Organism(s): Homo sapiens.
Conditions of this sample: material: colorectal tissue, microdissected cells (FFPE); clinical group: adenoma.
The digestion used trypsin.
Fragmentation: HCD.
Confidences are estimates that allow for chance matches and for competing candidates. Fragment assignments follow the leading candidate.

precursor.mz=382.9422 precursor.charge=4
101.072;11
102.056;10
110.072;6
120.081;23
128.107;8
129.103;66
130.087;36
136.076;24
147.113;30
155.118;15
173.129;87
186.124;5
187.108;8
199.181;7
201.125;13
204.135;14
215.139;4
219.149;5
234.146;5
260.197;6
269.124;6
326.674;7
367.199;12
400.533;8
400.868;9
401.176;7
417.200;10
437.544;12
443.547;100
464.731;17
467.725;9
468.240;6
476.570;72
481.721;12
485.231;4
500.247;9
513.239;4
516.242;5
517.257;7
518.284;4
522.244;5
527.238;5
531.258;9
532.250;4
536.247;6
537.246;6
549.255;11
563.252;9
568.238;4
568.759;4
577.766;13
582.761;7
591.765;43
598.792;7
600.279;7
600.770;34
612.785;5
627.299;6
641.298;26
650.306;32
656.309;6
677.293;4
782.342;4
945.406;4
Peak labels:
mz,ion
147.113,y1+
204.135,y2+
367.199,y3+
326.674,y5++
464.731,y7++
522.244,y8++
400.533,y9+++
443.547,y10+++
476.570,y11+++
201.125,b2+
517.257,b8++
129.103,y1-H2O+
130.087,y1-NH3+
186.124,y2-H2O+
187.108,y2-NH3+
513.239,y8-H2O++
656.309,y10-NH3++
173.129,a2+
500.247,VERD internal
102.056,Imm-E
120.081,Imm-F
136.076,Imm-Y
400.868,y9+++ isotope
Assignment: TVERDFEREYGK, firm
Modified residues: none | Molecular formula: C66H101N19O23 | Calculated monoisotopic mass: 1527.7318 Da | Error: +5.2 ppm | Share of listed intensity explained: 59% | Bonds covered: 10 of 11 | Source protein: Bridging integrator 3 (BIN3, Q9NQY0) | Location: 19-30 | Precursor neutral mass: 1527.740 Da | Order taken from the database: F6-E7